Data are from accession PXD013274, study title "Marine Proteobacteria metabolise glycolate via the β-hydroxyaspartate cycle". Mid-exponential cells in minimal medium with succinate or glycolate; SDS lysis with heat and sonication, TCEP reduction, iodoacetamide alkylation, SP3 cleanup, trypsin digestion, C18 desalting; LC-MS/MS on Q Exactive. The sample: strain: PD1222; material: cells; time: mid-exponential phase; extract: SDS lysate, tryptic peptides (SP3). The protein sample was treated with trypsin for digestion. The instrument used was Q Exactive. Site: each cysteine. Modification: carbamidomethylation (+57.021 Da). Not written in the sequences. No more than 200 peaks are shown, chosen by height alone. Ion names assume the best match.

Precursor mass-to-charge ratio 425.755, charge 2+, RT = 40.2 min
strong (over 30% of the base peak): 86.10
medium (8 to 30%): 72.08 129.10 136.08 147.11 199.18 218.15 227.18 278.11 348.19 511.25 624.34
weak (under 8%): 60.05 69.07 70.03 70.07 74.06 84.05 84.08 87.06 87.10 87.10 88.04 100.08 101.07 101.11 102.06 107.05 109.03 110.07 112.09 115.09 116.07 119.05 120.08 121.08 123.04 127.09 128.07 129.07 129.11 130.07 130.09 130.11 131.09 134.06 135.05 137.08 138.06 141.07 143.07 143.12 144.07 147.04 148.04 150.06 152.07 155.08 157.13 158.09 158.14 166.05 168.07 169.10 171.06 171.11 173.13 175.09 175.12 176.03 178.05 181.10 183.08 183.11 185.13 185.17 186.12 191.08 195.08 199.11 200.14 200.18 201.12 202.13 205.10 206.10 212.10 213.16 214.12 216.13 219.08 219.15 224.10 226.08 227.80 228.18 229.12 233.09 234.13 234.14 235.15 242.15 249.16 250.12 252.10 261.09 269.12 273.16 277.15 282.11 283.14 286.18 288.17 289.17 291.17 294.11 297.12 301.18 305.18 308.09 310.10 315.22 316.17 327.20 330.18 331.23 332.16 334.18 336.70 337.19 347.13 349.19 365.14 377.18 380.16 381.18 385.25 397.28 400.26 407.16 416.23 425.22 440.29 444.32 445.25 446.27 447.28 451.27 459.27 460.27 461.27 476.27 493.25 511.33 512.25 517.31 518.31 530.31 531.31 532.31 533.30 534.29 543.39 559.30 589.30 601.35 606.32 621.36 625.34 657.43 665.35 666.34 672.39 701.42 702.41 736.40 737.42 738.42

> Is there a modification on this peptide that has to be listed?
No, none.

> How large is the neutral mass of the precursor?
The neutral mass is 849.495 Da, from (m/z − 1.00728) × 2.

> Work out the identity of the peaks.
* 147.11 = y1 +K
* 234.14 = y2 +S
* 291.17 = y3 +G
* 348.19 = y4 +G
* 511.25 = y5 +Y
* 624.34 = y6 +L
* 737.42 = y7 +L
* 227.18 = b2 +IL
* 129.10 = y1-H2O
* 130.09 = y1-NH3
* 216.13 = y2-H2O
* 273.16 = y3-H2O
* 330.18 = y4-H2O
* 606.32 = y6-H2O
* 199.18 = a2
* 249.16 = LY-CO internal
* 277.15 = LY internal
* 278.11 = YGG internal
* 334.18 = LYG internal
* 365.14 = YGGS internal
* 60.05 = S immonium
* 84.08 = K-NH3 immonium
* 86.10 = L/I immonium
* 101.11 = K immonium
* 136.08 = Y immonium
* 87.10 = L/I immonium M+1
* 137.08 = Y immonium M+1
* 200.18 = a2 M+1
* 228.18 = b2 M+1
* 235.15 = y2 M+1
* 349.19 = y4 M+1
* 512.25 = y5 M+1
* 625.34 = y6 M+1
* 738.42 = y7 M+1

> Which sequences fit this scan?
  ILLYGGSK (99%)

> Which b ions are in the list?
b2.

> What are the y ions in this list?
y1, y2, y3, y4, y5, y6 and y7.

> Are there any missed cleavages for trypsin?
No site was missed.